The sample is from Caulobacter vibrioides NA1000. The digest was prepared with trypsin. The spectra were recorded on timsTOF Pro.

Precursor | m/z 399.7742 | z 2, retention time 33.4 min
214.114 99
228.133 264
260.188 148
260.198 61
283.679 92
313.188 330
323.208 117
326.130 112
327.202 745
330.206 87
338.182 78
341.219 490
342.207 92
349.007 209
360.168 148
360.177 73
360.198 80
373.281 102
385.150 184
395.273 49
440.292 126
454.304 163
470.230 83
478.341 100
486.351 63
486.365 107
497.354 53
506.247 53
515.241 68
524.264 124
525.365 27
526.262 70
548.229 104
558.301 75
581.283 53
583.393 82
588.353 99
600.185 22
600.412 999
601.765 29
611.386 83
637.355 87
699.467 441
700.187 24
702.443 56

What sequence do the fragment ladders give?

A neutral mass of 797.534 Da follows from the precursor at m/z 399.7742 with charge 2+.

y ladder, starting at 19.018 for water plus a proton, read from the C-terminus:
y2 260.198: +241.180 = a gap consistent with K + L/I
y3 373.281: +113.083 = L/I
y4 486.365: +113.084 = L/I
y5 600.412: +114.047 = N
y6 699.467: +99.055 = V
Going from the last y ion to the whole peptide (MH+): 99.07 = V

The steps fix VVNLL<gap 241.180>, where a mass stands for residues that they leave open. Leu and Ile weigh the same, so both are written L.

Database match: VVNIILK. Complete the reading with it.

241.180: LK, 241.179 by calculation
The peptide's calculated mass is 797.537 Da.

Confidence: almost certain
Peak assignments: 260.198 y2; 373.281 y3; 486.365 y4; 600.412 y5; 699.467 y6; 313.188 b3; 327.202 internal-VNI; 341.219 internal-NII; 454.304 internal-NIIL